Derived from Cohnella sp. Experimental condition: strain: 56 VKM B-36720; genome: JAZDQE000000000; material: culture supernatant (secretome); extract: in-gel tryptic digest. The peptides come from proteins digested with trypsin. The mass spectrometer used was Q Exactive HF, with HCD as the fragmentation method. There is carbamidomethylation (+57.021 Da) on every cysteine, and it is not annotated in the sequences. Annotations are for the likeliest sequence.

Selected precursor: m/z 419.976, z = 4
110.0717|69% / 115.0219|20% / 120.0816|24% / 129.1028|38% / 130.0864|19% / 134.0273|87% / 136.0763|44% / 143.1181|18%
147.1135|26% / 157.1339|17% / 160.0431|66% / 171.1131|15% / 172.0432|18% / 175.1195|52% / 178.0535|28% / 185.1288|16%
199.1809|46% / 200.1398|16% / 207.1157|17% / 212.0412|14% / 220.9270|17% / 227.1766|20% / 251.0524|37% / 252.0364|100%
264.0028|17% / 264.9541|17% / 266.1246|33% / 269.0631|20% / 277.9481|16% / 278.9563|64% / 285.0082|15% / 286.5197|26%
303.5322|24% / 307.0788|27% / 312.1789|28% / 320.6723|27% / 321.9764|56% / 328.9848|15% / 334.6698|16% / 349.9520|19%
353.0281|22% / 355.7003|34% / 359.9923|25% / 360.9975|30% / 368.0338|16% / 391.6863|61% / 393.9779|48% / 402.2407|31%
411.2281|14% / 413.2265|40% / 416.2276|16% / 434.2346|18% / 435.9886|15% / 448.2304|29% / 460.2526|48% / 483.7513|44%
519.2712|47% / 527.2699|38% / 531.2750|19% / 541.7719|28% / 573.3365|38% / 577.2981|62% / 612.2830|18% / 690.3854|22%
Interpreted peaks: 110.07 (imm(H)) | 175.12 (y1) | 207.12 (y3^2) | 312.18 (y2) | 334.67 (b5^2) | 413.23 (y3) | 448.23 (b7^2) | 483.75 (b8^2) | 519.27 (b9^2) | 527.27 (y4) | 531.28 (b4)
Proposed peptide: M[+15.9949]RINHNIAALNTHR
Est. probability: 99%
Modified residues: oxidation on M1 | Explained intensity: 20% | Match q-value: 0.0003 | Order not shown by the fragments: M1-N4, N6-I7